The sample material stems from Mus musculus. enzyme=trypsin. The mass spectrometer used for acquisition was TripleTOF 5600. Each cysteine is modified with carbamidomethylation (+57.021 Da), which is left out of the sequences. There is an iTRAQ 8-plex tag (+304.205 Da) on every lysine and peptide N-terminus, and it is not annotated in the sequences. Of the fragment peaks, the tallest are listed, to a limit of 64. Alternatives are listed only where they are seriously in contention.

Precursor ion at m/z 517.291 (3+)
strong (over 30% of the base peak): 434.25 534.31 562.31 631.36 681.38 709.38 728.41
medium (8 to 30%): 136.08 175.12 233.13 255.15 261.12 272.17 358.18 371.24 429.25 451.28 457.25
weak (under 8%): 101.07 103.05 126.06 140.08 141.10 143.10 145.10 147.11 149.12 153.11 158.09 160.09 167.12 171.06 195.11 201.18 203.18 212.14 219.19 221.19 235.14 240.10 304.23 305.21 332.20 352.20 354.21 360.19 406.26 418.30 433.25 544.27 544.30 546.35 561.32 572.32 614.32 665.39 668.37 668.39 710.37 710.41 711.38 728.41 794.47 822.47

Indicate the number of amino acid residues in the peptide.
Length: 10 residues.

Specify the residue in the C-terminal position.
The residue is arginine (R).

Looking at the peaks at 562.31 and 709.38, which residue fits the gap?
The residue matching the gap of 147.07 is phenylalanine (F), residue mass 147.07.

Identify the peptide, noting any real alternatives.
EQFIPPYVPR, probability 99%

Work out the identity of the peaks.
101.07  imm(Q)
136.08  imm(Y)
158.09  y1-17
167.12  internal-PP-28
175.12  y1
195.11  internal-PP
233.13  internal-PY-28
255.15  y2-17
261.12  internal-PY
272.17  y2
354.21  y3-17
358.18  internal-PPY
360.19  internal-PYV
371.24  y3
406.26  a1
434.25  b1
457.25  internal-PPYV
534.31  y4
544.30  b2-18
562.31  b2
614.32  y5-17
631.36  y5
681.38  a3
709.38  b3
711.38  y6-17
728.41  y6
794.47  a4
822.47  b4

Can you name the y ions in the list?
y1, y2, y3, y4, y5 and y6.

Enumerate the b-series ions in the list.
b1, b2, b3 and b4.

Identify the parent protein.
Epidermal growth factor receptor kinase substrate 8 (Eps8, Q08509), residues 423 to 432.